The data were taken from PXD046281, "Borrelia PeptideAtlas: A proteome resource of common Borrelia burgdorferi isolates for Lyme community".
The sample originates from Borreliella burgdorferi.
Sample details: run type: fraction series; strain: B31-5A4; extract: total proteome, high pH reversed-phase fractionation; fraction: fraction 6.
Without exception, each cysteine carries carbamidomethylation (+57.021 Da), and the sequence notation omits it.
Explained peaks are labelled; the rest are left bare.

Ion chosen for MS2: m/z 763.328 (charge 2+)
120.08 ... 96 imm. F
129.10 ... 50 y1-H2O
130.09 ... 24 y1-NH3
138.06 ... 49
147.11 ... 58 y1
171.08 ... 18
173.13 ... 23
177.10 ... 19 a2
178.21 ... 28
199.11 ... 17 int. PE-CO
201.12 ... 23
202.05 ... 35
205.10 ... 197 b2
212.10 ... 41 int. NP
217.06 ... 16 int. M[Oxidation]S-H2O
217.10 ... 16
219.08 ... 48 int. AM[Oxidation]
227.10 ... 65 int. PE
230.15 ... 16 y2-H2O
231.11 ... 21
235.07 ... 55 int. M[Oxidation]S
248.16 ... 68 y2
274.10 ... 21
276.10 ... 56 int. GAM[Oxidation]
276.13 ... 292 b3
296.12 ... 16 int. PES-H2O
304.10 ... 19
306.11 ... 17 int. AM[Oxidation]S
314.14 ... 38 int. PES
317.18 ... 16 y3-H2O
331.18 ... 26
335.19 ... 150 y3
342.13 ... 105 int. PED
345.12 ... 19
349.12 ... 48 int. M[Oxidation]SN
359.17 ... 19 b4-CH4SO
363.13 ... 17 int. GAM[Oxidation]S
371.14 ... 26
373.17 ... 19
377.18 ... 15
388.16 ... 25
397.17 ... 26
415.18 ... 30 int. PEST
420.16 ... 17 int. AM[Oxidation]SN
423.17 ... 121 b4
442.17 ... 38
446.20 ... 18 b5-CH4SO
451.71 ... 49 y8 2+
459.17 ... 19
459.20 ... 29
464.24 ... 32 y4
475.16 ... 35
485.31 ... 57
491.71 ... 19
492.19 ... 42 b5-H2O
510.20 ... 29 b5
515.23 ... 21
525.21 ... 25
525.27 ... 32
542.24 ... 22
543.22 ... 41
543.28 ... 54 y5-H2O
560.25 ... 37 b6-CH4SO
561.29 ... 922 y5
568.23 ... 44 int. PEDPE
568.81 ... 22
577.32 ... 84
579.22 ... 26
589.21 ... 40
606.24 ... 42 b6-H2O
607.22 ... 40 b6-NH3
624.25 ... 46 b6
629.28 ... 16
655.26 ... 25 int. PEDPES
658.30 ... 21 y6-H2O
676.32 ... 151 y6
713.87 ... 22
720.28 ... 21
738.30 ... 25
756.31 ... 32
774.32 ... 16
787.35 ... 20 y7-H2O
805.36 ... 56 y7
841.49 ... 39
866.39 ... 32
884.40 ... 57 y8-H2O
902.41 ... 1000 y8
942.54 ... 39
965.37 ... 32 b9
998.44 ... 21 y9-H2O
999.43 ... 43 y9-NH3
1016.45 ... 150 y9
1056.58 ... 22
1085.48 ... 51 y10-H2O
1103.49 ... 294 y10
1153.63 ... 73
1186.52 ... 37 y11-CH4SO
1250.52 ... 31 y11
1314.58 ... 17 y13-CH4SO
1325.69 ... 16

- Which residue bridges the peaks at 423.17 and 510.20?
  The spacing comes out at 87.03. That corresponds to serine (S), residue mass 87.03.

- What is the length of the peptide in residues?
  Residues: 14.

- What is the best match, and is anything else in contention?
  FGAM[Oxidation]SNPEDPESTK
Conf.: firm, 99%
Could also be: none

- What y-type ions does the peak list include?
  y1, y2, y3, y4, y5, y6, y7, y8, y9, y10 and y11.